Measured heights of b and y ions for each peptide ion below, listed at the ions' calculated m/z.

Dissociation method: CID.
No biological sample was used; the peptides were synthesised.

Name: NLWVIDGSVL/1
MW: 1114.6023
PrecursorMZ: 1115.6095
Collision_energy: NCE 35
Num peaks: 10
414.214 83 b(3)
513.282 139 b(4)
603.335 83 y(6)
626.366 166 b(5)
702.403 55 y(7)
741.393 111 b(6)
798.414 194 b(7)
885.446 555 b(8)
888.483 83 y(8)
984.515 999 b(9)

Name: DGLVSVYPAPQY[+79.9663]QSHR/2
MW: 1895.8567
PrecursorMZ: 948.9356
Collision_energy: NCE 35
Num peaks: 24
286.140 20 b(3)
385.208 20 b(4)
399.210 20 y(3)
472.240 20 b(5)
527.268 10 y(4)
533.727 20 y(8)^2
571.309 40 b(6)
582.253 140 y(9)^2
663.785 270 y(10)^2
713.319 20 y(11)^2
734.372 80 b(7)
756.835 240 y(12)^2
770.298 30 y(5)
806.369 100 y(13)^2
862.911 40 y(14)^2
891.422 170 y(15)^2
902.462 50 b(9)
995.409 320 y(7)
1066.447 110 y(8)
1163.499 999 y(9)
1326.563 470 y(10)
1425.631 30 y(11)
1512.663 60 y(12)
1722.752 10 b(15)

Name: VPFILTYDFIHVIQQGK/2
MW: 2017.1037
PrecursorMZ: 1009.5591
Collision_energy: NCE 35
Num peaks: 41
332.193 80 y(3)
344.197 90 b(3)
457.281 170 b(4)
460.251 190 y(4)
461.777 50 y(8)^2
570.365 190 b(5)
573.336 460 y(5)
592.825 10 y(10)^2
671.413 80 b(6)
672.404 310 y(6)
673.861 150 b(11)^2
674.356 90 y(11)^2
723.395 50 b(12)^2
724.880 50 y(12)^2
779.937 50 b(13)^2
781.422 200 y(13)^2
809.463 999 y(7)
834.476 100 b(7)
837.964 350 y(14)^2
843.966 80 b(14)^2
907.996 120 b(15)^2
911.499 380 y(15)^2
922.547 330 y(8)
936.506 100 b(16)^2
949.503 370 b(8)
960.025 609 y(16)^2
1069.615 589 y(9)
1096.571 140 b(9)
1184.642 769 y(10)
1209.655 190 b(10)
1346.714 310 b(11)
1347.706 939 y(11)
1445.783 490 b(12)
1448.753 929 y(12)
1558.867 500 b(13)
1561.837 450 y(13)
1674.921 70 y(14)
1686.925 170 b(14)
1814.984 90 b(15)
1821.990 70 y(15)
1872.005 20 b(16)

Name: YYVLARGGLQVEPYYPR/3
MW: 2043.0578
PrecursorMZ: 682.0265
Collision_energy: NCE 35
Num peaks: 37
272.172 50 y(2)
299.653 210 y(4)^2
327.134 170 b(2)
348.179 230 y(5)^2
426.202 110 b(3)
435.235 50 y(3)
440.737 10 b(8)^2
462.235 20 y(7)^2
497.279 30 b(9)^2
526.264 50 y(8)^2
539.286 50 b(4)
561.309 210 b(10)^2
582.806 30 y(9)^2
598.298 60 y(4)
610.324 60 b(5)
610.843 240 b(11)^2
611.317 220 y(10)^2
639.828 60 y(11)^2
675.364 20 b(12)^2
695.351 959 y(5)
717.878 50 y(12)^2
753.397 130 y(13)^2
766.425 60 b(6)
805.422 20 b(14)^2
809.939 509 y(14)^2
824.394 240 y(6)
859.473 999 y(15)^2
880.468 30 b(8)
886.954 50 b(15)^2
923.462 120 y(7)
941.005 60 y(16)^2
993.552 90 b(9)
1051.521 20 y(8)
1121.610 90 b(10)
1220.679 30 b(11)
1221.626 30 y(10)
1349.721 70 b(12)

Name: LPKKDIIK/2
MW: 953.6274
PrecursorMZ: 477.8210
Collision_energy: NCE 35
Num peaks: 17
147.113 73 y(1)
211.144 36 b(2)
244.658 54 y(4)^2
260.197 36 y(2)
339.239 36 b(3)
372.753 472 y(6)^2
373.281 18 y(3)
404.768 73 b(7)^2
421.279 999 y(7)^2
467.334 54 b(4)
488.308 54 y(4)
582.361 91 b(5)
616.403 127 y(5)
695.445 73 b(6)
744.498 127 y(6)
808.529 218 b(7)
841.551 73 y(7)

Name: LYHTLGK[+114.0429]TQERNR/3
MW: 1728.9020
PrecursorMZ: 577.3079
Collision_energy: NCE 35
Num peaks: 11
277.155 44 b(2)
402.210 22 y(6)^2
414.214 178 b(3)
515.261 67 b(4)
523.279 67 y(7)^2
551.789 378 y(8)^2
608.331 311 y(9)^2
628.345 44 b(5)
658.855 822 y(10)^2
727.385 999 y(11)^2
808.916 67 y(12)^2

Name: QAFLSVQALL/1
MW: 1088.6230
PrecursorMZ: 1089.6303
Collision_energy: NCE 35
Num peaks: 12
347.171 22 b(3)
444.282 54 y(4)
460.255 33 b(4)
543.350 22 y(5)
547.287 22 b(5)
630.382 43 y(6)
646.356 174 b(6)
743.466 43 y(7)
774.414 152 b(7)
845.452 456 b(8)
890.535 76 y(8)
958.536 999 b(9)

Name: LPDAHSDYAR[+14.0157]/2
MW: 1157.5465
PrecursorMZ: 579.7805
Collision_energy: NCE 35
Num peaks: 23
189.135 50 y(1)
211.144 30 b(2)
260.172 20 y(2)
326.171 60 b(3)
381.680 100 y(6)^2
397.208 70 b(4)
417.199 210 y(7)^2
423.235 190 y(3)
450.198 20 b(8)^2
474.712 330 y(8)^2
485.717 30 b(9)^2
523.239 999 y(9)^2
534.267 170 b(5)
538.262 80 y(4)
621.299 30 b(6)
625.294 310 y(5)
736.326 140 b(7)
762.353 290 y(6)
833.390 140 y(7)
899.389 20 b(8)
948.417 110 y(8)
970.427 40 b(9)
1045.470 20 y(9)

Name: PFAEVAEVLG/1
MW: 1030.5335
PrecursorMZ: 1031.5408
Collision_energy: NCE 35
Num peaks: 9
445.208 60 b(4)
544.277 90 b(5)
587.340 10 y(6)
615.314 80 b(6)
716.383 30 y(7)
744.356 320 b(7)
787.420 20 y(8)
843.425 999 b(8)
956.509 979 b(9)

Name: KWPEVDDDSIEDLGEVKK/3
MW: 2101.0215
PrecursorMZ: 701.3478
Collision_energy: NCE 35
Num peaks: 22
315.182 40 b(2)
337.216 20 y(6)^2
374.276 10 y(3)
559.309 20 y(10)^2
560.340 50 y(5)
616.822 20 y(11)^2
640.345 10 b(5)
673.424 50 y(6)
674.336 40 y(12)^2
731.849 20 y(13)^2
781.383 20 y(14)^2
788.451 40 y(7)
845.905 20 y(15)^2
894.431 999 y(16)^2
917.494 60 y(8)
978.465 30 b(17)^2
985.426 10 b(8)
987.471 360 y(17)^2
1072.458 20 b(9)
1117.610 20 y(10)
1185.542 10 b(10)
1429.612 10 b(12)

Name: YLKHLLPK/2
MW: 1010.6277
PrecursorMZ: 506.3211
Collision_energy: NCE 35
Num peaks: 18
147.113 40 y(1)
244.166 500 y(2)
277.155 100 b(2)
304.200 20 y(5)^2
357.250 170 y(3)
368.247 280 y(6)^2
384.742 20 b(6)^2
405.250 80 b(3)
424.789 100 y(7)^2
433.268 130 b(7)^2
470.334 160 y(4)
542.309 20 b(4)
607.393 509 y(5)
655.393 140 b(5)
735.488 480 y(6)
768.477 999 b(6)
848.572 30 y(7)
865.529 130 b(7)